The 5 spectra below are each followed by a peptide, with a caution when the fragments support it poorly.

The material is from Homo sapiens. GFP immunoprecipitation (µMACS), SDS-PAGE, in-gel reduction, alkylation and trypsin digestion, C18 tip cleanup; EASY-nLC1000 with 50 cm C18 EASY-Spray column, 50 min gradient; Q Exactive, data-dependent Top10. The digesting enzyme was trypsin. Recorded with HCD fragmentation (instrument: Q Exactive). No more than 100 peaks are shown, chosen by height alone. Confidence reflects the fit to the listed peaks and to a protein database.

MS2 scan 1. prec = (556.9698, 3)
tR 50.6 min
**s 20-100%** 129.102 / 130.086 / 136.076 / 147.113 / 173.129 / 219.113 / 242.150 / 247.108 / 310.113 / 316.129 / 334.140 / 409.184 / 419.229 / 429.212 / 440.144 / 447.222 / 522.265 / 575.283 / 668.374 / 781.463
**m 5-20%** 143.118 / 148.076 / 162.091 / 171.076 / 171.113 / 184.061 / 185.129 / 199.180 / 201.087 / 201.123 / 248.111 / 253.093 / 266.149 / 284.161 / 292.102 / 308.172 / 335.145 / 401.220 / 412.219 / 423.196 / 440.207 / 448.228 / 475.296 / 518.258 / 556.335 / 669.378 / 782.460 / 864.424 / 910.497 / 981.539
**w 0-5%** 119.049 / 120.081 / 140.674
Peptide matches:
* (+26.02)-YGSIAGLAELGHDVIK (good)
Mods: an acetaldehyde adduct on the N-terminus
Monoisotopic mass: 1667.8883 Da
Precursor error: -0.4 ppm
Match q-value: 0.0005
Order not shown by the fragments: Y1-G2, G11-I15
Peak labels:
334.140,b3
247.108,b2
136.076,Imm-Y
575.283,b6
447.222,b4
219.113,a2
147.113,y1
409.184,internal GHDV
242.150,internal IAG
668.374,y6
429.212,b4-H2O
130.086,y1-NH3
310.113,internal GHD
781.463,y7
316.129,b3-H2O
173.129,internal SI-CO
419.229,a4
129.102,y1-H2O
162.091,a1
518.258,b5
981.539,y9
910.497,y8
782.460,y7 M+1
201.087,internal AE
448.228,b4 M+1
171.113,internal GL
335.145,b3 M+1
185.129,internal IA
143.118,internal GL-CO
253.093,internal HD
669.378,y6 M+1
308.172,internal LGH
423.196,internal LGHD
201.123,internal SI
248.111,b2 M+1

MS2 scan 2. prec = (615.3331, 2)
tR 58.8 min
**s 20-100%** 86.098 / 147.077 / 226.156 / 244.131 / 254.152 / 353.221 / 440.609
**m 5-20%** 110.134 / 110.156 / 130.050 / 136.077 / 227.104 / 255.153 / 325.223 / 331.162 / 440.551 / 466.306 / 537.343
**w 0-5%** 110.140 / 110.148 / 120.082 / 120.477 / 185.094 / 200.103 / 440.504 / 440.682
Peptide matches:
* (+26.02)-NLVLAAGAYSPQ (good)
Mods: an acetaldehyde adduct on the N-terminus
Monoisotopic mass: 1228.6452 Da
Precursor error: +5.2 ppm
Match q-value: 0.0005
Order not shown by the fragments: N1-L2, A6-Y9
Peak labels:
244.131,y2
254.152,b2
226.156,a2
147.077,y1
353.221,b3
86.098,Imm-L/I
136.077,Imm-Y
466.306,b4
227.104,y2-NH3
331.162,y3
537.343,b5
325.223,a3
130.050,y1-NH3
255.153,b2 M+1
185.094,internal SP
200.103,internal AAG

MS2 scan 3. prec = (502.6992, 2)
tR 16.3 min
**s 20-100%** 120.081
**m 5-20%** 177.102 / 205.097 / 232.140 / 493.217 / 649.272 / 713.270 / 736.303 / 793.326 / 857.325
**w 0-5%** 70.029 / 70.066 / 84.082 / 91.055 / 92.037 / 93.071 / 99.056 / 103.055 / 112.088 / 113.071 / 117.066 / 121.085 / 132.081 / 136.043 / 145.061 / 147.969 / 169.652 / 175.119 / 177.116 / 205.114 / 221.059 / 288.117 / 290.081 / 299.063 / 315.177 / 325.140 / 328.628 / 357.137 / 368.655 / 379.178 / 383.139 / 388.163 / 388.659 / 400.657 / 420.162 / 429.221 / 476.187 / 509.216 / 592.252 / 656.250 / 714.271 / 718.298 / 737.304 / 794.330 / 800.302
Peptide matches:
* FGSGM(+31.99)NM(+15.99)GR (good)
Mods: dioxidation on M5 and oxidation on M7
Monoisotopic mass: 1003.3852 Da
Precursor error: -1.3 ppm
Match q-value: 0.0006
Order not shown by the fragments: none
Peak labels:
120.081,Imm-F
205.097,b2
177.102,a2
793.326,y8-CH4SO
736.303,y7-CH4SO
232.140,y2
649.272,y6-CH4SO
857.325,y8
713.270,y6
493.217,y4
121.085,Imm-F M+1
429.221,y4-CH4SO
800.302,y7
145.061,internal GS
592.252,y5-CH4SO
794.330,y8-CH4SO M+1
420.162,y8-H2O++
400.657,y7++
117.066,internal GS-CO
175.119,y1
656.250,y5
357.137,y6++
221.059,internal GM(+31.99)
737.304,y7-CH4SO M+1
315.177,y3-CH4SO
714.271,y6 M+1
379.178,y3
368.655,y7-CH4SO++
476.187,y4-NH3
325.140,y6-CH4SO++
328.628,y5++
112.088,Imm-R-NH3

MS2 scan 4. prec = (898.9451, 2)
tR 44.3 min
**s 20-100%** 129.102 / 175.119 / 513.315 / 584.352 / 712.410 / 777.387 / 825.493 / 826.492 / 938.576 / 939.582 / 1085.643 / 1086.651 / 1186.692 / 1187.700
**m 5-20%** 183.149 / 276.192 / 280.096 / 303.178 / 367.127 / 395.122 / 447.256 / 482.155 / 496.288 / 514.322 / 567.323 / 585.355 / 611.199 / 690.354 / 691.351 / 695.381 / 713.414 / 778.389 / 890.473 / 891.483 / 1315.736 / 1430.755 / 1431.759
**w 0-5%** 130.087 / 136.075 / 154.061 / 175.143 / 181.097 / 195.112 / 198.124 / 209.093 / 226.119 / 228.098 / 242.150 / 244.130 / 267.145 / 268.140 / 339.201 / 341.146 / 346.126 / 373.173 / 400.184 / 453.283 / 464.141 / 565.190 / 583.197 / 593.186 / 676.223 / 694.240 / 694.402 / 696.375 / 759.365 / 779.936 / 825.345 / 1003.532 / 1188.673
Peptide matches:
* SC(+47.98)KDETFLLQAPLQR (fair)
Peak labels:
825.493,y7
513.315,y4
938.576,y8
712.410,y6
584.352,y5
1085.643,y9
1186.692,y10
175.119,y1
939.582,y8 M+1
1187.700,y10 M+1
826.492,y7 M+1
1086.651,y9 M+1
482.155,b4
1315.736,y11
695.381,y6-NH3
585.355,y5 M+1
514.322,y4 M+1
1430.755,y12
496.288,y4-NH3
1431.759,y12 M+1
303.178,y2
713.414,y6 M+1
395.122,internal C(+47.98)KD
280.096,internal C(+47.98)K
611.199,b5
367.127,b3
567.323,y5-NH3
244.130,internal KD
779.936,y13++
593.186,b5-H2O
339.201,internal PLQ
242.150,internal LQ
694.240,b6-H2O
346.126,internal DET
464.141,b4-H2O
373.173,internal KDE

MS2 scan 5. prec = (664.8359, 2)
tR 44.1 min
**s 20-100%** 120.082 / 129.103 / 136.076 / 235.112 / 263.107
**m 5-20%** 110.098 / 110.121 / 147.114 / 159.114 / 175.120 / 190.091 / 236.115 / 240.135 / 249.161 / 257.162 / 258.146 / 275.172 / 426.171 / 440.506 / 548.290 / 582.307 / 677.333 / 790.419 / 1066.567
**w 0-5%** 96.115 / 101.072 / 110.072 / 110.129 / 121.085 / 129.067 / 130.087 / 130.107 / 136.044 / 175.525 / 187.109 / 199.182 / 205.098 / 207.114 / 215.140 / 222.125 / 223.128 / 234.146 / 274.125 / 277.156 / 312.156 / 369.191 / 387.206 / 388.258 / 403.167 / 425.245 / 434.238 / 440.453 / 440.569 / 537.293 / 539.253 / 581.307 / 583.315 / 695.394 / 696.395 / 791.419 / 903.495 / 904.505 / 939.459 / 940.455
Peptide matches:
* M(+31.99)VYLLEC(+57.02)LQK (good)
Mods: dioxidation on M1 and carbamidomethylation on C7
Monoisotopic mass: 1327.6516 Da
Precursor error: +4.3 ppm
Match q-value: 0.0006
Order not shown by the fragments: M1-V2
Peak labels:
235.112,a2
263.107,b2
136.076,Imm-Y
129.103,y1-H2O
790.419,y6
426.171,b3
249.161,internal YL-CO
147.114,y1
548.290,y4
677.333,y5
258.146,y2-NH3
236.115,a2 M+1
1066.567,y8
275.172,y2
257.162,y2-H2O
130.087,y1-NH3
403.167,internal LEC(+57.02)
277.156,internal YL
903.495,y7
388.258,y3
101.072,Imm-Q
904.505,y7 M+1
274.125,internal C(+57.02)L
791.419,y6 M+1
136.044,a1
539.253,b4
130.107,y1-H2O M+1